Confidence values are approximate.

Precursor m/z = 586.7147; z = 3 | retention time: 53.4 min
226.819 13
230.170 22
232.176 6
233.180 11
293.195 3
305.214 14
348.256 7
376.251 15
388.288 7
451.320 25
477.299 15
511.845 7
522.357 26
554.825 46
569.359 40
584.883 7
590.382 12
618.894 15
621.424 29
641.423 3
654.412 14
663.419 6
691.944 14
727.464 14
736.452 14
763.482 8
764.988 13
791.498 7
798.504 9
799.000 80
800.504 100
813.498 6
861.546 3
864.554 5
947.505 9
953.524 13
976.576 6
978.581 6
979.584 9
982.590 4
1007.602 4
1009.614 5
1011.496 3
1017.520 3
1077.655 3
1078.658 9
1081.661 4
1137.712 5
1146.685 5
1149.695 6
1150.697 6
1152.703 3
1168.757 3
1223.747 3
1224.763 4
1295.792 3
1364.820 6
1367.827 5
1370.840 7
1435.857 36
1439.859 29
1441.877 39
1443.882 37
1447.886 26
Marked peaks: 451.32 [y(1) +K[+304.2071]], 522.36 [y(2) +A], 621.42 [y(3) +V], 736.45 [y(4) +D], 1168.76 [y(5) +K[+304.2071]], 584.88 [y(5) 2+], 641.42 [y(6) 2+ +I], 691.94 [y(7) 2+ +T], 376.25 [b(1) +[+304.2071]-A], 477.30 [b(2) +T], 590.38 [b(3) +I], 511.85 [b(4) 2+ +K[+304.2071]], 1137.71 [b(5) +D], 569.36 [b(5) 2+], 618.89 [b(6) 2+ +V], 654.41 [b(7) 2+ +A], 348.26 [a(1)], 305.21 [whole tag]
Putative peptide: [+304.2071]-ATIK[+304.2071]DVAK[+304.2071]
Confidence in the match: 99%
Modified residues: a TMTpro tag on the N-terminus, a TMTpro tag on K4 and a TMTpro tag on K8
Chemical formula: C61[13C]21H143N13[15N]6O21
Monoisotopic mass: 1757.1233 Da
Intensity explained: 29%
Cleavages seen: 7 of 7
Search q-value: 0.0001
Observed mass: 1757.122 Da

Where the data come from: The protein sample was treated with trypsin for digestion. The spectra were recorded on Orbitrap Fusion Lumos.